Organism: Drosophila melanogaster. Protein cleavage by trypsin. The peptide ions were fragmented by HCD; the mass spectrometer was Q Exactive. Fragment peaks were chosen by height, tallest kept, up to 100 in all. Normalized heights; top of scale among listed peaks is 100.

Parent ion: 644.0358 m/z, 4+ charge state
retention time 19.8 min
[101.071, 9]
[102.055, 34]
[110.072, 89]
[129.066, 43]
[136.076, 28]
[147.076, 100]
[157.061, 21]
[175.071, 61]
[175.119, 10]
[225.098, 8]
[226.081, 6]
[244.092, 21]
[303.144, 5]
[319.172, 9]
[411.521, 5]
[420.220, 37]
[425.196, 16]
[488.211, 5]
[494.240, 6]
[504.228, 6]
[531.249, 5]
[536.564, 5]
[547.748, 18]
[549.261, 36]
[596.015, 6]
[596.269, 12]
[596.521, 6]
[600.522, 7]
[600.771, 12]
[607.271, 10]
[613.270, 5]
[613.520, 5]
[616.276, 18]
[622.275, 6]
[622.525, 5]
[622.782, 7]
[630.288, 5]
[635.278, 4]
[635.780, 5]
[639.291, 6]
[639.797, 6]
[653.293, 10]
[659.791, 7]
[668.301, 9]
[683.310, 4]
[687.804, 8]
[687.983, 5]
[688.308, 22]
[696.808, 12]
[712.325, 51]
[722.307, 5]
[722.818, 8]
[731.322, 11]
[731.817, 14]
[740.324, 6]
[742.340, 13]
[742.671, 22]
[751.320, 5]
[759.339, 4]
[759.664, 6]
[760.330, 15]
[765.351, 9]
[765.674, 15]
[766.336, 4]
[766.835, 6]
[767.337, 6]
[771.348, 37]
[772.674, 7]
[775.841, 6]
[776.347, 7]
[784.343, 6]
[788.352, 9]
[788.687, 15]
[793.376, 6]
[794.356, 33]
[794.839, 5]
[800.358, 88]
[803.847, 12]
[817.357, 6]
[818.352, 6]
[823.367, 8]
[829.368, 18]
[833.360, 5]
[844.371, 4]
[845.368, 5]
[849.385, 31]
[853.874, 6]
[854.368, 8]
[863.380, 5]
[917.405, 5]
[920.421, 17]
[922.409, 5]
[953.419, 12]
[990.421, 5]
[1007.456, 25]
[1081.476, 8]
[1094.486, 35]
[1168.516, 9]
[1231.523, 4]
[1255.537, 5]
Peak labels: 175.119 -> y1 +R | 319.172 -> y3 +GS | 420.220 -> y4 +T | 549.261 -> y5 +E | 712.325 -> y6 +Y | 849.385 -> y7 +H | 425.196 -> y7++ | 920.421 -> y8 +A | 1007.456 -> y9 +S | 504.228 -> y9++ | 1094.486 -> y10 +S | 547.748 -> y10++ | 616.276 -> y11++ +H | 659.791 -> y12++ +S | 688.308 -> y13++ +G | 731.817 -> y14++ +S | 488.211 -> y14+++ | 760.330 -> y15++ +G | 803.847 -> y16++ +S | 854.368 -> y17++ +T | 953.419 -> y19++ +PT | 687.983 -> y20+++ +R | 742.340 -> y21+++ +Y | 771.348 -> y22+++ +S | 600.522 -> y23++++ +S | 829.368 -> y24+++ +S | 622.275 -> y24++++ | 175.071 -> b2 +SS | 668.301 -> b6 | 765.351 -> b7 +P | 740.324 -> b15++ | 531.249 -> y5-H2O | 990.421 -> y9-NH3 | 607.271 -> y11-H2O++ | 722.818 -> y14-H2O++ | 751.320 -> y15-H2O++ | 794.839 -> y16-H2O++ | 845.368 -> y17-H2O++ | 157.061 -> b2-H2O | 244.092 -> b3-H2O | 731.322 -> b15-H2O++ | 818.352 -> b17-H2O++ | 853.874 -> b18-H2O++ | 922.409 -> b19-H2O++ | 147.076 -> a2 | 225.098 -> internal SH | 102.055 -> E immonium | 110.072 -> H immonium | 136.076 -> Y immonium | 600.771 -> y23++++ isotope | 622.525 -> y24++++ isotope | 742.671 -> y21+++ isotope
Top hit: SSSSYRPTTSGSGSHSSAHYETGSR, 99%
Precursor error: -1.3 ppm
Share of listed intensity explained: 68%
Bonds covered: 23 of 24
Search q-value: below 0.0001
Protein: QKR58E-1 (qkr58E-1, O44435)
Residues: 356-380
Order not fixed by the main ion series: G23-S24